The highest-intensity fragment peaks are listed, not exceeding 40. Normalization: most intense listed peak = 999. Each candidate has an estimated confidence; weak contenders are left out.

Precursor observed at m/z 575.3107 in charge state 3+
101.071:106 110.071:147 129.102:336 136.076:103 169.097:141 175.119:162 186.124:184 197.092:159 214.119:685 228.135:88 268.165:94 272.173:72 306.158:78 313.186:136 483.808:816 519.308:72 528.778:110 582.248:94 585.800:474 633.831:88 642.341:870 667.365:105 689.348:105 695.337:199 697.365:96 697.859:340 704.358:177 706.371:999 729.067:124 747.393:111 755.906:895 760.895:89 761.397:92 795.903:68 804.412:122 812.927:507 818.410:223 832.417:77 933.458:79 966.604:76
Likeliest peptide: VNVQINGTWHRFPR
Match probability: 99%
Mods: none; Formula: C78H118N26O19; Calculated monoisotopic mass: 1722.9067 Da; Cleavages seen: 8 of 13; Observed mass: 1722.910 Da; Residues whose order the peaks leave open: G7-F12
Annotated peaks:
ion	m/z
imm Q	101.071
imm H	110.071
y1	175.119
a2	186.124
b2-NH3	197.092
b2	214.119
VQ internal	228.135
y2	272.173
b3	313.186
y8 2+	528.778
y9 2+	585.800
y10-NH3 2+	633.831
y10 2+	642.341
y11-H2O 2+	697.365
y11-NH3 2+	697.859
y11 2+	706.371
y12-NH3 2+	747.393
y12 2+	755.906
y13-NH3 2+	804.412
y13 2+	812.927
Likely co-fragmented peptide: SLHEDIVTQDDVSIR (3+, m/z 576.29): b5 582.248, b6 695.337, y6 704.358, y7 832.417, y8 933.458

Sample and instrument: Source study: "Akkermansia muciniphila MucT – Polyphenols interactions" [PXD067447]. The sample was prepared from Akkermansia muciniphila ATCC BAA-835. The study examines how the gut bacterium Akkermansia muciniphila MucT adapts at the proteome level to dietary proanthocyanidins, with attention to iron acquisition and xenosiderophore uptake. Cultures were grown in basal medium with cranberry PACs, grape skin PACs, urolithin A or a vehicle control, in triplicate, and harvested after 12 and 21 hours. Sample details: strain: MucT (ATCC BAA-835); material: cells; medium: basal medium; treatment: vehicle control; time: 21 h. Protease: trypsin. Spectra were acquired by HCD fragmentation; the instrument was Orbitrap Exploris 480.